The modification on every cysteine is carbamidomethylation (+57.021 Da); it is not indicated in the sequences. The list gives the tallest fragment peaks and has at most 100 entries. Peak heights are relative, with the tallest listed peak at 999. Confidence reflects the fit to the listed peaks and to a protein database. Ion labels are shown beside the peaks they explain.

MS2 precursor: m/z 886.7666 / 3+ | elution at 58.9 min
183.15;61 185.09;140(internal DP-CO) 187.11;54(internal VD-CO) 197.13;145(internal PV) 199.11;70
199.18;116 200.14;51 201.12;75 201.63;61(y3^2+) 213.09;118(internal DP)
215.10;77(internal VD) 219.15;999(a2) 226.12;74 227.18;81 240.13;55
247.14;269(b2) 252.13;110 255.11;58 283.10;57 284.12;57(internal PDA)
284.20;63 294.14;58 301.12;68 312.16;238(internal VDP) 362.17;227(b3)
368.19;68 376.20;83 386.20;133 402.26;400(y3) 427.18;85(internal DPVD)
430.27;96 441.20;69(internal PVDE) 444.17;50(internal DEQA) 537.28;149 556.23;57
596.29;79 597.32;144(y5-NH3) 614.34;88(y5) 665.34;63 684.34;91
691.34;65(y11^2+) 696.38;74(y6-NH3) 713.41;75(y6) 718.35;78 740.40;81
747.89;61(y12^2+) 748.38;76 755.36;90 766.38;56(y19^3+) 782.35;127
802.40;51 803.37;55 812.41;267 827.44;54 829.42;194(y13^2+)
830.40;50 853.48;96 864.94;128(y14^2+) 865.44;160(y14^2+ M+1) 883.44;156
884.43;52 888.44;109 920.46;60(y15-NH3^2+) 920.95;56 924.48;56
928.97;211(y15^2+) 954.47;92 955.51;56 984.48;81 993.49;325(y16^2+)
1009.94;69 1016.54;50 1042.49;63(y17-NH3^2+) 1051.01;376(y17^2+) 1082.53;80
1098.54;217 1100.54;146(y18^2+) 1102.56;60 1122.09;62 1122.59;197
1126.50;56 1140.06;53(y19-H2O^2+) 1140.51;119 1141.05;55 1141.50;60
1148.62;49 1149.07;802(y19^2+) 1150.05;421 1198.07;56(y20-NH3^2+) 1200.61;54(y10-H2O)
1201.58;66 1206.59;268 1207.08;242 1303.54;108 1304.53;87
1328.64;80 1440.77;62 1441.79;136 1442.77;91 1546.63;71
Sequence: FVDPVDEQAYLYTQFEVPDARR
Reliability: very high, 99%
Modified residues: none
Calculated monoisotopic mass: 2657.2762 Da
Precursor mass error: +0.7 ppm
Share of listed intensity explained: 50%
Source protein: Aminopeptidase N (pepN, A0ABY6I568)
Location: 115-136
Observed mass: 2657.278 Da
Stretches of unproven order: F1-V2, Y12-E16, P18-D19, A20-R22

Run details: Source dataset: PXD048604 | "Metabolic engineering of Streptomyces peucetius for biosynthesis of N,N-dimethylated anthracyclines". Derived from Streptomyces peucetius subsp. caesius. Cleavage enzyme: trypsin. Fragmentation: HCD; instrument: Q Exactive HF.